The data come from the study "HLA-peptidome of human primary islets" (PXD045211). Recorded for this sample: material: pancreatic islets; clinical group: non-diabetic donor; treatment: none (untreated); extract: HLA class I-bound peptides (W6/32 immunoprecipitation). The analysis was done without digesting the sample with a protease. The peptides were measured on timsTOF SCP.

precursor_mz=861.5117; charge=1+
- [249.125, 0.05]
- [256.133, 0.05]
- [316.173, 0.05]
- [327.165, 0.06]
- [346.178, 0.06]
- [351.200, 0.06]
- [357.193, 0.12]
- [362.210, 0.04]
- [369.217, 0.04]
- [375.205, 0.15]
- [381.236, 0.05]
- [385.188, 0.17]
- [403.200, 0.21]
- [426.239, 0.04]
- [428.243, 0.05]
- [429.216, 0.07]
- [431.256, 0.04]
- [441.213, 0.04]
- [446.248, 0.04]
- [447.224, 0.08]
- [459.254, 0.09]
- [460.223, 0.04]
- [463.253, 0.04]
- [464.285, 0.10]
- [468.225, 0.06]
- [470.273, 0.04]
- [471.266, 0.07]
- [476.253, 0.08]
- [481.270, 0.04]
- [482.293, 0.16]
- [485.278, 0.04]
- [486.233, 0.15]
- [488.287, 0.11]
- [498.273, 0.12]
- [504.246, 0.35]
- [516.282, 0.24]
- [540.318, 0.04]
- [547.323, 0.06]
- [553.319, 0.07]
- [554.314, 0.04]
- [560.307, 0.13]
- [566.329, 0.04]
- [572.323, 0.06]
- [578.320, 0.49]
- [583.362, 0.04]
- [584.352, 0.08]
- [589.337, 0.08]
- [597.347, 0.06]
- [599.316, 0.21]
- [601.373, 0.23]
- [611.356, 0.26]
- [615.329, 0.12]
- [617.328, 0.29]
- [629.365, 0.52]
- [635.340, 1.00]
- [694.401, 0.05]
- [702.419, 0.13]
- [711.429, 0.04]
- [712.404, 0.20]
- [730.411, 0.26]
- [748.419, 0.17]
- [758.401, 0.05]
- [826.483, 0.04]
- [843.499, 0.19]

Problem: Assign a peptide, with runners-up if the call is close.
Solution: ILGPTFTL, high

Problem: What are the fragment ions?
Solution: 249.125 (TF internal); 256.133 (GPT internal); 346.178 (PTF internal); 362.210 (y(3)-H2O); 369.217 (LGPT internal); 403.200 (GPTF internal); 447.224 (PTFT internal); 463.253 (y(4)-H2O); 464.285 (b(5)-H2O); 481.270 (y(4)); 482.293 (b(5)); 560.307 (y(5)-H2O); 578.320 (y(5)); 601.373 (a(6)); 611.356 (b(6)-H2O); 617.328 (y(6)-H2O); 629.365 (b(6)); 635.340 (y(6)); 702.419 (a(7)); 712.404 (b(7)-H2O); 730.411 (b(7)); 748.419 (y(7)); 843.499 (precursor-H2O)

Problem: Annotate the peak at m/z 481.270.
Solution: Ion: y(4). m/z: 481.270. Corresponds to the last 4 residues (TFTL), charge 1+.